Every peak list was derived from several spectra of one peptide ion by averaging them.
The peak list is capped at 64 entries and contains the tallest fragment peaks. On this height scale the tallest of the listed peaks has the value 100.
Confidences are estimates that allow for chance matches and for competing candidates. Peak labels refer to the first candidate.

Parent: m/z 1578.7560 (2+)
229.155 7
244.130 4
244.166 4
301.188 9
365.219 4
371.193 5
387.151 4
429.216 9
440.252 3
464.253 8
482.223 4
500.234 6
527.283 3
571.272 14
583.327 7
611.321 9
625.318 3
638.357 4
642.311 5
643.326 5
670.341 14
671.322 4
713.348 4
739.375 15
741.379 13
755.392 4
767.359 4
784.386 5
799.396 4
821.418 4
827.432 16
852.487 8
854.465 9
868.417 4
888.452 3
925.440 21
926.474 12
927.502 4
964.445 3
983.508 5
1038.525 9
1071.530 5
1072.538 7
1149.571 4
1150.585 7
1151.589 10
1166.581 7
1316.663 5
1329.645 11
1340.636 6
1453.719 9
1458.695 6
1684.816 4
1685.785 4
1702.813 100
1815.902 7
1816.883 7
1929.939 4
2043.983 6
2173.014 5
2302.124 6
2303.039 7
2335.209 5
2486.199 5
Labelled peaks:
244.166 → y2
301.188 → y3
464.253 → y4
611.321 → y5
739.375 → y7
868.417 → y8
925.440 → y9
1038.525 → y10
1166.581 → y11
1329.645 → y12
1458.695 → y13
1816.883 → y16
2303.039 → y20
387.151 → b4
500.234 → b5
571.272 → b6
670.341 → b7
741.379 → b8
854.465 → b9
983.508 → b10
1340.636 → b13
1453.719 → b14
1149.571 → y11-NH3
1685.785 → y15-H2O
482.223 → b5-H2O
244.130 → a3
371.193 → internal ADLA
Proposed peptide: AEADLAVALEENNIPF(deam)EYQLGEGAFYGPK
ID confidence: 99%
Other contenders: -
Calculated monoisotopic mass: 3155.4975 Da
Bond coverage: 20 of 28
Organism: Escherichia coli
Order not fixed by the main ion series: A1-D4, E11-N13, P15-F16, G23-A24, P28-K29

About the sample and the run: organism=Escherichia coli. The data were collected using HCD fragmentation.